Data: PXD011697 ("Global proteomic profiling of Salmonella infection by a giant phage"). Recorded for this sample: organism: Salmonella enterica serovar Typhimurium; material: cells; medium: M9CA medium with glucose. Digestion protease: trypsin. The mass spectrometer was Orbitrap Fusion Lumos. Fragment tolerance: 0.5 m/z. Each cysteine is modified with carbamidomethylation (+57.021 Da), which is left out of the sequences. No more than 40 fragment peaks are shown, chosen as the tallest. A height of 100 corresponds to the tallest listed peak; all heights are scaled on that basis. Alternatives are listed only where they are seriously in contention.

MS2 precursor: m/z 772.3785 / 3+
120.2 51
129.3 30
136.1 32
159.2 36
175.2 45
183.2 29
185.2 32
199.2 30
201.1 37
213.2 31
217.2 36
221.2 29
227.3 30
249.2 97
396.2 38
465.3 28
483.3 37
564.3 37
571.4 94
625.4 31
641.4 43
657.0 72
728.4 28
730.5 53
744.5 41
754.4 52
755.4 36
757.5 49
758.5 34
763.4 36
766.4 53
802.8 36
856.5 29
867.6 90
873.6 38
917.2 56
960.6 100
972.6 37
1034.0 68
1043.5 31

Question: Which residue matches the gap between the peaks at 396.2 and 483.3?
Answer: Gap: 87.1 | Match: serine (S) | Residue mass: 87.0

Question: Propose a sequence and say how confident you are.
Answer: [Gln->pyro-Glu]-QHFSVESGRDDAFVWPSIVR
Match confidence: 0.99

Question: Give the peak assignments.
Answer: y17++ = 960.6, b2 = 249.2, y5 = 571.4, y15++ = 867.6, b12++ = 657.0, y18++ = 1034.0, y16++ = 917.2, precursor-H2O+++ = 766.4, b13++ = 730.5, Imm-F = 120.2, y6 = 757.5, y1 = 175.2, b3 = 396.2, b4 = 483.3, y14++ = 802.8, Imm-W = 159.2, y7 = 856.5, a2 = 221.2, b4-H2O = 465.3

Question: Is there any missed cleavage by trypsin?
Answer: No cut occurred after R9, so the count is 1.

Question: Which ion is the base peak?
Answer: The peak at m/z 960.6 is assigned to y17++, which represents the last 17 residues (SVESGRDDAFVWPSIVR), charge 2+.

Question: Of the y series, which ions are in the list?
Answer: y1, y5, y6, y7, y14, y15, y16, y17 and y18.